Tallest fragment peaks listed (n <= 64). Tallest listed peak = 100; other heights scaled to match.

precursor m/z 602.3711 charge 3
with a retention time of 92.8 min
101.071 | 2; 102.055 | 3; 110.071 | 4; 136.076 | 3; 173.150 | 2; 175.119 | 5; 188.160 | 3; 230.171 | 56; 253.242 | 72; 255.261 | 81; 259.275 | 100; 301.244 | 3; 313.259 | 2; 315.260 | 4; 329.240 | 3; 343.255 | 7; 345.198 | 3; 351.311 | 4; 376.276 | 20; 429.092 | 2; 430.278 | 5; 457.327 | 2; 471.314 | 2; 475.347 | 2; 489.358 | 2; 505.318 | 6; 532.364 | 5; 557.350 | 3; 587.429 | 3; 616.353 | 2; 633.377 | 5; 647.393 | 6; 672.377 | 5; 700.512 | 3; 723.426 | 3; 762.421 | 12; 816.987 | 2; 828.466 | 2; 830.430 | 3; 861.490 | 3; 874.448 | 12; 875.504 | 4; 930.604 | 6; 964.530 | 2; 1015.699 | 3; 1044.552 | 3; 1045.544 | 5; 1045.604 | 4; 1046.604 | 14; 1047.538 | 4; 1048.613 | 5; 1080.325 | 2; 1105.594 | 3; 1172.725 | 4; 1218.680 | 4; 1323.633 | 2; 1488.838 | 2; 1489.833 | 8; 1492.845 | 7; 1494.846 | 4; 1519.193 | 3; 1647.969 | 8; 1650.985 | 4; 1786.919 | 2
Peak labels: y1 +K[TMT6plex] (376.28), y2 +E (505.32), y3 +Q (633.38), y4 +E (762.42), y5 +L (875.50), y7 +TE (1105.59), y8 +I (1218.68), b1 +[TMT6plex]-K[TMT6plex] (587.43), b2 +I (700.51), b4 +TE (930.60), b6 +LE (1172.73), y3-NH3 (616.35), immonium Q (101.07), immonium E (102.06), cleaved tag (230.17)
Ranking: {"[TMT6plex]-K[TMT6plex]ITELEQEK[TMT6plex]": "90%"}
Modified residues: a TMT 6/10/11-plex tag on the N-terminus, a TMT 6/10/11-plex tag on K1 and a TMT 6/10/11-plex tag on K9
Chemical formula: C72[13C]12H144N15[15N]3O24
Error: +0.0 ppm
Backbone bonds with an ion: 7 of 8
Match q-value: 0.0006
Neutral mass: 1804.091 Da
Residues whose order the peaks leave open: T3-E4

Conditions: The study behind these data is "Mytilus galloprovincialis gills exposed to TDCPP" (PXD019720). The biological material was derived from Mytilus galloprovincialis. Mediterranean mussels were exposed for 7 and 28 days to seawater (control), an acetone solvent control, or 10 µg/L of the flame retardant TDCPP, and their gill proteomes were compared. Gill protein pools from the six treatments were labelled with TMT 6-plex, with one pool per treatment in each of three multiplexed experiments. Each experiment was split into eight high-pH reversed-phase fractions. The sample: run type: fraction series; material: gills; mixed conditions: control, solvent control (acetone) and TDCPP 10 µg/L at 7 and 28 days; extract: high pH reversed-phase peptide fraction; fraction: fraction 4. Digest: trypsin. Source instrument: LTQ Orbitrap Elite.